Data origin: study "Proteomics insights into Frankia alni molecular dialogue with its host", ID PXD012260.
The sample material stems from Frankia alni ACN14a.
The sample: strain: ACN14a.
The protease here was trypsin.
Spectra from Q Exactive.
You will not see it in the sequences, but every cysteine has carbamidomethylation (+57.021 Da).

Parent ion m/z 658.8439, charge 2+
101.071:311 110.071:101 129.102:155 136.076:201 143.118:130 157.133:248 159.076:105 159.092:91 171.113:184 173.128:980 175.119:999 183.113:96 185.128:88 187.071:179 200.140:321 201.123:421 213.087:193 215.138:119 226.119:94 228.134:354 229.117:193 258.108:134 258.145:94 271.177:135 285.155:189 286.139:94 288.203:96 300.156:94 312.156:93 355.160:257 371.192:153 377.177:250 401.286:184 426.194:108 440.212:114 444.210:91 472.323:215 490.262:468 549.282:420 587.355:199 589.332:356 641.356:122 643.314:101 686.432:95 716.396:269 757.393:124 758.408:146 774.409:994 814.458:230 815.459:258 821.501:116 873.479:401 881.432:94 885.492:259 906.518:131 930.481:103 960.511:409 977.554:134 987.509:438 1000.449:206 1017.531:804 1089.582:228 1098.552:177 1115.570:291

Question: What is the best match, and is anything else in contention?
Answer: ADLGSVNAVLSDR
Reliability: very strong

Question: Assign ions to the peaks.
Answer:
159.076  a(2)
175.119  y(1)
187.071  b(2)
258.145  LGS internal
286.139  DLG internal
300.156  b(3)
377.177  y(3)
426.194  b(5)-H2O
444.210  b(5)
490.262  y(4)
589.332  y(5)
774.409  y(7)
873.479  y(8)
960.511  y(9)
1017.531  y(10)
Likely interfering peptide: NLGFAGGNNLALR/2 at m/z 658.86, with b(2) 228.134, b(3) 285.155, y(2) 288.203, y(4) 472.323, y(8) 814.458, y(9) 885.492, y(11) 1089.582